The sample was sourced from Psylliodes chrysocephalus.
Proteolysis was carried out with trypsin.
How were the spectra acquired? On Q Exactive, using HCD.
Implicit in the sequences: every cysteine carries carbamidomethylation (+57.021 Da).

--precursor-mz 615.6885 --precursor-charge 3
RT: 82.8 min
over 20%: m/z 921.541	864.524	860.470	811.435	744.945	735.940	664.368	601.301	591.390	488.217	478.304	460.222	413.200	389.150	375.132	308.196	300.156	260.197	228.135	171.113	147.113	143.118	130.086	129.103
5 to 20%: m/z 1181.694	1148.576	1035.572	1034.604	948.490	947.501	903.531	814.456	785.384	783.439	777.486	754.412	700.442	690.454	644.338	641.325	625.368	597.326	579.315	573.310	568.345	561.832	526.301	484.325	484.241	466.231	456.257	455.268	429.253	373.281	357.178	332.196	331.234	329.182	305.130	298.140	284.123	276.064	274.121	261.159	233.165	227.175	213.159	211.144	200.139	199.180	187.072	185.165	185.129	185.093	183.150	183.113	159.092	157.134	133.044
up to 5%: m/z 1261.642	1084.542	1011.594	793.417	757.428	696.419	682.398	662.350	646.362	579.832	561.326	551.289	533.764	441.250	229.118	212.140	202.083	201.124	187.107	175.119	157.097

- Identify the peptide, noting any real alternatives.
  {"AVGEPPLFLGSSVLFAIK": "99%"}

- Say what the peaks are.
  * 129.103 = y1-H2O
* 130.086 = y1-NH3
* 143.118 = a2
* 147.113 = y1
* 157.097 = internal VG
* 157.134 = internal AI-CO
* 171.113 = b2
* 183.150 = internal PL-CO
* 185.129 = internal AI
* 185.165 = internal VL-CO
* 187.072 = internal GE
* 187.107 = internal SV
* 200.139 = a3
* 211.144 = internal PL
* 213.159 = internal VL
* 228.135 = b3
* 233.165 = internal LF-CO
* 260.197 = y2
* 261.159 = internal LF
* 284.123 = internal GEP
* 308.196 = internal PPL
* 329.182 = a4
* 331.234 = y3
* 332.196 = internal LFA
* 357.178 = b4
* 455.268 = internal PPLF
* 478.304 = y4
* 551.289 = b6
* 591.390 = y5
* 625.368 = internal PPLFLG
* 646.362 = b7-H2O
* 664.368 = b7
* 690.454 = y6
* 696.419 = y13^2
* 735.940 = y14-H2O^2
* 744.945 = y14^2
* 777.486 = y7
* 783.439 = a8
* 793.417 = b8-H2O
* 811.435 = b8
* 864.524 = y8
* 903.531 = y9-H2O
* 921.541 = y9
* 1181.694 = y11